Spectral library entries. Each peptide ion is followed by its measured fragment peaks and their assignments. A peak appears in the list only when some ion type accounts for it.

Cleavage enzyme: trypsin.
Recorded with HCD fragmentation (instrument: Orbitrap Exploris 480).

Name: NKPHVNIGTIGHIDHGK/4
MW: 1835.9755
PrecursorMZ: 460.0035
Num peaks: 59
110.072 963 imm H
129.103 999 y1-H2O
130.086 103 y1-NH3
143.118 250 internal-IG-CO
147.114 229 y1
171.114 266 internal-IG
195.089 139 internal-GH
200.141 303 internal-NI-CO
204.135 369 y2
214.120 186 internal-VN
225.136 183 b2-H2O
226.119 308 b2-NH3
228.136 96 internal-NI
235.120 492 internal-PH
239.134 232 b4^2+
243.147 97 b2
288.669 117 b5^2+
334.188 78 internal-PHV
337.177 86 b6-NH3^2+
341.195 505 y3
345.691 249 b6^2+
353.689 267 y6^2+
373.194 104 y7-H2O^2+
382.199 245 y7^2+
423.203 99 internal-GHID
423.571 87 b12^3+
438.740 244 y8^2+
448.235 165 internal-PHVN
455.500 132 precursor-H2O^4+
455.748 316 precursor-NH3^4+
456.000 209 precursor-NH3^4+ isotope
456.224 403 y4
472.263 110 b9-H2O^2+
477.259 743 b4
481.265 294 b9^2+
489.264 98 y9^2+
499.938 378 y14^3+
500.274 380 y14^3+ isotope
508.769 218 y10-H2O^2+
517.775 664 y10^2+
532.290 664 y15^3+
551.300 79 y5-H2O
565.306 93 y11-H2O^2+
569.309 519 y5
574.322 313 y11^2+
574.989 134 y16^3+
622.826 105 y12-NH3^2+
631.337 294 y12^2+
672.370 86 b6-H2O
673.343 82 b6-NH3
680.878 206 y13^2+
690.373 116 b6
706.368 212 y6
745.383 148 y7-H2O
749.396 738 y14^2+
763.389 629 y7
876.479 120 y8
961.534 80 b9
1034.554 323 y10
Confidence: 0.99

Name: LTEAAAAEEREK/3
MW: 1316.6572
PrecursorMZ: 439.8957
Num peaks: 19
102.056 356 imm E
129.103 635 y1-H2O
130.087 183 y1-NH3
147.114 484 y1
187.145 549 a2
302.136 266 internal-TEA
416.714 402 y7^2+
432.264 202 y3
452.234 611 y8^2+
487.753 521 y9^2+
552.272 481 y10^2+
561.304 423 y4
593.789 208 y11-H2O^2+
602.799 544 y11^2+
690.347 624 y5
761.380 958 y6
832.419 999 y7
903.463 664 y8
974.498 495 y9
Confidence: 0.99

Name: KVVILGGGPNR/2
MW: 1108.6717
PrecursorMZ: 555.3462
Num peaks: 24
101.109 88 a1
175.120 118 y1
200.178 54 a2
210.162 37 b2-H2O
211.147 55 b2-NH3
228.172 86 b2
299.248 63 a3
309.233 54 b3-H2O
312.230 22 internal-VVI
327.242 143 b3
386.214 28 y3
412.332 97 a4
440.326 145 b4
443.242 42 y4
500.260 105 y5
525.413 83 a5
540.259 27 y6-NH3
546.838 58 precursor-NH3^2+
553.412 88 b5
557.282 825 y6
670.367 766 y7
783.452 611 y8
882.521 999 y9
981.590 292 y10
Confidence: 0.99

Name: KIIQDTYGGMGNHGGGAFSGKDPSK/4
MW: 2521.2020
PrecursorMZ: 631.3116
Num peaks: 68
101.108 45 a1
104.054 83 imm M
110.072 76 imm H
120.081 389 imm F
129.103 733 y1-H2O
130.087 91 y1-NH3
136.076 579 imm Y
147.114 180 y1
185.093 40 internal-PS
214.193 35 a2
216.136 49 y2-H2O
224.177 33 b2-H2O
234.146 101 y2
242.153 78 internal-IQ
242.185 72 b2
244.095 66 internal-QD
301.151 32 internal-GKD
313.190 80 y3-H2O
316.177 45 y6^2+
327.278 41 a3
331.200 999 y3
337.262 32 b3-H2O
350.208 47 b6^2+
355.274 77 b3
357.179 51 internal-IQD
359.692 86 y7^2+
388.184 71 internal-SGKD
433.227 59 y8^2+
446.226 101 y4
483.330 49 b4
535.251 75 y17^3+
554.277 119 b10^2+
598.359 152 b5
622.809 175 y13^2+
626.808 60 precursor-H2O^4+
627.057 140 precursor-NH3^4+
627.307 128 precursor-NH3^4+ isotope
681.398 106 b6-H2O
682.390 68 b6-NH3
699.412 239 b6
699.830 48 b13-NH3^2+
708.341 185 b13^2+
718.379 298 y7
723.320 37 y22^3+
731.350 370 b22^3+
761.018 42 y23^3+
773.860 59 y16^2+
792.714 44 b24^3+
793.872 154 b16^2+
802.374 182 y17^2+
820.883 35 b17-NH3^2+
821.880 62 y18-H2O^2+
822.374 119 y18-NH3^2+
829.398 307 b17^2+
830.884 667 y18^2+
862.465 64 b7
865.448 77 y8
902.934 106 b18^2+
903.917 91 y19-NH3^2+
912.412 150 y19^2+
962.932 74 y20^2+
974.964 46 b20^2+
976.497 106 b9
1011.939 55 y21-NH3^2+
1020.458 163 y21^2+
1075.976 56 y22-NH3^2+
1107.556 91 b10
1278.611 52 b12
Confidence: 0.99